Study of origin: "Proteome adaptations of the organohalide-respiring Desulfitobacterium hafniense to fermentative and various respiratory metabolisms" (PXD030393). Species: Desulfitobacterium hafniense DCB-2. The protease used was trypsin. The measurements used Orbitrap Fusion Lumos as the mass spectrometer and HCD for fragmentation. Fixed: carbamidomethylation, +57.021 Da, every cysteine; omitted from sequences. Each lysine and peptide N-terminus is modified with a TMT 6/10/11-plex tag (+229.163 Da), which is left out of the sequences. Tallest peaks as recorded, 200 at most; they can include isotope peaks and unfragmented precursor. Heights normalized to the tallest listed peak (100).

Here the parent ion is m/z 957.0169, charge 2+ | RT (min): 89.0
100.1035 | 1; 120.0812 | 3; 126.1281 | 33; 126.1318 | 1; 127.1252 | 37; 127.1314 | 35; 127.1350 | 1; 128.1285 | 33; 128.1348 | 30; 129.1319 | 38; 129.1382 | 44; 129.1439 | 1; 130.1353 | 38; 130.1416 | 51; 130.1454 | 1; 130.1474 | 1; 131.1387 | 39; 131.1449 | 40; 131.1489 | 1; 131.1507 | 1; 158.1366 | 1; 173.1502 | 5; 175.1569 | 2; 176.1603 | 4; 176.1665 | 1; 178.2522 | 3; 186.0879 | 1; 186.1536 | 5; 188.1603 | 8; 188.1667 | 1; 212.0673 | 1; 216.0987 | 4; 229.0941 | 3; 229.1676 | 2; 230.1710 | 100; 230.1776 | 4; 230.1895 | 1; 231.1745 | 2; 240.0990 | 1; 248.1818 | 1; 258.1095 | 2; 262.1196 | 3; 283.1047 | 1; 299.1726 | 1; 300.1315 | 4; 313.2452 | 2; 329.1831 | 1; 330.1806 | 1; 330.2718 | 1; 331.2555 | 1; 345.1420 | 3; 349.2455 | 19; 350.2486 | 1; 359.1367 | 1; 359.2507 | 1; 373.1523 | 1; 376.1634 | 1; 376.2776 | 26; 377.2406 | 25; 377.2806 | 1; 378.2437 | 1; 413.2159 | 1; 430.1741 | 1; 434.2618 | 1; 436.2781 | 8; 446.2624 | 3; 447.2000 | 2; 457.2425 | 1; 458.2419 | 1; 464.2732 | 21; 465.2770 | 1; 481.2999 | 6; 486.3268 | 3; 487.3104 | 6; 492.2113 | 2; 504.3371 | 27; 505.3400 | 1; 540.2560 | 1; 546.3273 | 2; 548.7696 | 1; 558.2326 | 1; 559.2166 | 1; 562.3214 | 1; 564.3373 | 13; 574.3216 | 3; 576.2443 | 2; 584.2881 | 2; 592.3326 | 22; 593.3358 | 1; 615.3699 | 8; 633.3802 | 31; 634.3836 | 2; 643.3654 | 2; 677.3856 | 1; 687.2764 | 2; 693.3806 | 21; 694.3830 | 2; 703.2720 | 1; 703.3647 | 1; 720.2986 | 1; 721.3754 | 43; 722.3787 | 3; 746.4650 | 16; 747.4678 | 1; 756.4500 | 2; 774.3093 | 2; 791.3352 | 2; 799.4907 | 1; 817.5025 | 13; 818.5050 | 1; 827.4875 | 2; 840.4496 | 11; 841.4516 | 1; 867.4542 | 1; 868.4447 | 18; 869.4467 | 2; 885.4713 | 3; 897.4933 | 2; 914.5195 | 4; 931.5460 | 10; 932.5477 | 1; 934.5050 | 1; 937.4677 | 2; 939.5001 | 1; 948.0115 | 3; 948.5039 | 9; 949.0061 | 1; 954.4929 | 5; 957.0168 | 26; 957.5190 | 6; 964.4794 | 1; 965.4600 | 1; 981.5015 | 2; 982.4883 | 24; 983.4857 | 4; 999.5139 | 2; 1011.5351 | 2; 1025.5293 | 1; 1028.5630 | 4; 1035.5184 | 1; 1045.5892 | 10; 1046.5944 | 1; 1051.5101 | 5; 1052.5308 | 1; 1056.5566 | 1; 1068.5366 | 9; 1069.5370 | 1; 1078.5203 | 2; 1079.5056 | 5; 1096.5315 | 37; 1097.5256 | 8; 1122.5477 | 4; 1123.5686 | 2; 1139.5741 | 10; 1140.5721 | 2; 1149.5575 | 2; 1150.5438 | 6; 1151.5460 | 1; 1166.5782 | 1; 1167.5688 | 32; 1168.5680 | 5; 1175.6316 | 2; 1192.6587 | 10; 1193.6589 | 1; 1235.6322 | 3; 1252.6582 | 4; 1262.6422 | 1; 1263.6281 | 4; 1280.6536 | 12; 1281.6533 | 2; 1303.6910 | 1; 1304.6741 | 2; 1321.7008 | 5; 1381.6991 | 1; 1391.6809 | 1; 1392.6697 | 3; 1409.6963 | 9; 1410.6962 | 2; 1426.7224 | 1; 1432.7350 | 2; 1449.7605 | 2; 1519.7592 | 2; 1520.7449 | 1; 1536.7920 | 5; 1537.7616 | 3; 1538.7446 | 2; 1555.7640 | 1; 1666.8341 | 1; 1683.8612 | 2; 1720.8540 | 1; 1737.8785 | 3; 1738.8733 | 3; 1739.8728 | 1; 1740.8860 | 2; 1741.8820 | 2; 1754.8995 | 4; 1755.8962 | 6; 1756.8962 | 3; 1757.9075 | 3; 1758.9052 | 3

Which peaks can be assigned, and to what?
mz,ion
376.2776,y1 +K
504.3371,y2 +Q
633.3802,y3 +E
746.4650,y4 +I
817.5025,y5 +A
931.5460,y6 +N
1045.5892,y7 +N
1192.6587,y8 +F
1321.7008,y9 +E
1449.7605,y10 +Q
1536.7920,y11 +S
377.2406,b1 +F
464.2732,b2 +S
592.3326,b3 +Q
721.3754,b4 +E
868.4447,b5 +F
982.4883,b6 +N
1096.5315,b7 +N
1167.5688,b8 +A
1280.6536,b9 +I
1409.6963,b10 +E
1537.7616,b11 +Q
359.2507,y1-NH3
486.3268,y2-H2O
487.3104,y2-NH3
615.3699,y3-H2O
799.4907,y5-H2O
914.5195,y6-NH3
1028.5630,y7-NH3
1175.6316,y8-NH3
1303.6910,y9-H2O
1304.6741,y9-NH3
1432.7350,y10-NH3
446.2624,b2-H2O
574.3216,b3-H2O
703.3647,b4-H2O
964.4794,b6-H2O
965.4600,b6-NH3
1078.5203,b7-H2O
1079.5056,b7-NH3
1149.5575,b8-H2O
1150.5438,b8-NH3
1262.6422,b9-H2O
1263.6281,b9-NH3
1391.6809,b10-H2O
1392.6697,b10-NH3
1519.7592,b11-H2O
349.2455,a1
436.2781,a2
564.3373,a3
693.3806,a4
840.4496,a5
954.4929,a6
1068.5366,a7
1139.5741,a8
1252.6582,a9
1381.6991,a10
948.0115,parent-H2O^2
948.5039,parent-NH3^2
957.0168,parent^2
186.0879,int NA
216.0987,int SQ
229.0941,int NN
240.0990,int QE-H2O
258.1095,int QE
262.1196,int FN
299.1726,int NAI
300.1315,int NNA
345.1420,int SQE
376.1634,int FNN
413.2159,int NNAI
447.2000,int FNNA
492.2113,int SQEF
120.0812,immonium F
230.1710,whole tag
126.1281,reporter ion
126.1318,reporter ion
127.1252,reporter ion
127.1314,reporter ion
127.1350,reporter ion
128.1285,reporter ion
128.1348,reporter ion
129.1319,reporter ion
129.1382,reporter ion
129.1439,reporter ion
130.1353,reporter ion
130.1416,reporter ion
130.1454,reporter ion
130.1474,reporter ion
131.1387,reporter ion
131.1449,reporter ion
131.1489,reporter ion
131.1507,reporter ion
231.1745,whole tag isotope
350.2486,a1 isotope
377.2806,y1 isotope
378.2437,b1 isotope
465.2770,b2 isotope
505.3400,y2 isotope
593.3358,b3 isotope
634.3836,y3 isotope
694.3830,a4 isotope
722.3787,b4 isotope
747.4678,y4 isotope
818.5050,y5 isotope
841.4516,a5 isotope
869.4467,b5 isotope
932.5477,y6 isotope
949.0061,parent-NH3^2 isotope
957.5190,parent^2 isotope
983.4857,b6 isotope
1046.5944,y7 isotope
1069.5370,a7 isotope
1097.5256,b7 isotope
1140.5721,a8 isotope
1151.5460,b8-NH3 isotope
1168.5680,b8 isotope
1193.6589,y8 isotope
1281.6533,b9 isotope
1410.6962,b10 isotope

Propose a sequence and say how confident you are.
FSQEFNNAIEQK (99%)